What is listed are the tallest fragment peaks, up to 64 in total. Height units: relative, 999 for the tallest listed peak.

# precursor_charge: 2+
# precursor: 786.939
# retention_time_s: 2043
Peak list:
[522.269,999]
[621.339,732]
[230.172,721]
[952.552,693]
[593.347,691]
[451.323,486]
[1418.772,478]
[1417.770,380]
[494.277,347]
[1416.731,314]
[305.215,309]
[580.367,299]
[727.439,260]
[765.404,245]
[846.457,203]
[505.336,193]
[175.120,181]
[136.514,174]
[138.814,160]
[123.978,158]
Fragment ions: intact tag at 305.215; y1 at 451.323; a2 at 494.277; b2 at 522.269; y2 at 580.367; a3 at 593.347; b3 at 621.339; y3 at 727.439; b5 at 846.457; y5 at 952.552
Candidate sequences:
1. [TMTpro]-GC[Carbamidomethyl]VPQFEK[TMTpro]: confident, 99%
Monoisotopic mass: 1571.8627 Da
Matched intensity: 63%
Backbone bonds with an ion: 5 of 7
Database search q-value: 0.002
Order not fixed by the main ion series: G1-C2, P4-Q5

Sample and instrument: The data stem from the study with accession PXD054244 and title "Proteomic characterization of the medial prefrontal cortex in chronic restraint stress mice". The specimen is from Mus musculus. Conditions of this sample: material: medial prefrontal cortex. Cleaved with trypsin. The mass spectrometer was Orbitrap Fusion Lumos.